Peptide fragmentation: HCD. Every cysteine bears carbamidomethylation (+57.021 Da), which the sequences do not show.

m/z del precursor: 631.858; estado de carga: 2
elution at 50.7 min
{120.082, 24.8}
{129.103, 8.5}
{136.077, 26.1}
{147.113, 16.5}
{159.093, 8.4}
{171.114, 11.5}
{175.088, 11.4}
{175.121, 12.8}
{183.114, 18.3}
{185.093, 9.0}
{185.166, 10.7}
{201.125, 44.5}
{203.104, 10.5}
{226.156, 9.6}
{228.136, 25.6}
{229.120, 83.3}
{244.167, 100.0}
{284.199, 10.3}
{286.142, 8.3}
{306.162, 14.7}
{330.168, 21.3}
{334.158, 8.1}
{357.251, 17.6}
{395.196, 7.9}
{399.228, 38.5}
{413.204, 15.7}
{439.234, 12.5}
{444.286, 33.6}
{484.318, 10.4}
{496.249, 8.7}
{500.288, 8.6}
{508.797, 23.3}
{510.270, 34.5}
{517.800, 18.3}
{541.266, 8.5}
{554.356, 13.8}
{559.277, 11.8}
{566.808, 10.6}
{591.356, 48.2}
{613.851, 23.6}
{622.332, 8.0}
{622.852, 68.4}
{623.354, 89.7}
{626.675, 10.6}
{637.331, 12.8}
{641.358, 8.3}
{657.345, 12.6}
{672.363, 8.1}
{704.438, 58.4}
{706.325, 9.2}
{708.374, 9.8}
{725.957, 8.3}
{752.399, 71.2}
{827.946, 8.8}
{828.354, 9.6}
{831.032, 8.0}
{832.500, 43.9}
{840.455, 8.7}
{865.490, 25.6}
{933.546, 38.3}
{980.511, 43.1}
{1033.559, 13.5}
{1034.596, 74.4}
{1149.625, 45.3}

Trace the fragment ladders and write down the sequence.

Charge 2+ and m/z 631.858 put the neutral mass of the precursor at 1261.701 Da.

Series: y; read from: C-terminus; start: water plus a proton (19.018):
y1 147.113: +128.095 = K
y2 244.167: +97.054 = P
y3 357.251: +113.084 = L/I
y4 444.286: +87.035 = S
y5 591.356: +147.070 = F
y6 704.438: +113.082 = L/I
y7 832.500: +128.062 = Q
y8 933.546: +101.046 = T
y9 1034.596: +101.050 = T
y10 1149.625: +115.029 = D
Step from the last y ion to MH+: 113.08 = L/I

The b series goes from the N-terminus, and its starting value is a proton (1.007):
b2 229.120: +228.113 = perhaps D + L/I, or E + V, or M + P (order unknown)
b3 330.168: +101.048 = T
b5 559.277: +229.109 = perhaps Q + T (order unknown)
b6 672.363: +113.086 = L/I

The spectrum is assigned to IDTTQLFSLPK, calculated mass 1261.692 Da. The mass differences alone cannot distinguish L from I.

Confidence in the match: very high
Peak assignments: 147.113 -> y1, 244.167 -> y2, 357.251 -> y3, 444.286 -> y4, 591.356 -> y5, 704.438 -> y6, 832.500 -> y7, 933.546 -> y8, 1034.596 -> y9, 517.800 -> y9²⁺, 1149.625 -> y10, 229.120 -> b2, 330.168 -> b3, 559.277 -> b5, 672.363 -> b6, 129.103 -> y1-H2O, 226.156 -> y2-H2O, 508.797 -> y9-H2O²⁺, 566.808 -> y10-NH3²⁺, 413.204 -> b4-H2O, 541.266 -> b5-H2O, 201.125 -> a2, 622.852 -> parent-H2O²⁺, 185.093 -> TT-H2O internal, 203.104 -> TT internal, 120.082 -> F immonium, 623.354 -> parent-H2O²⁺ isotope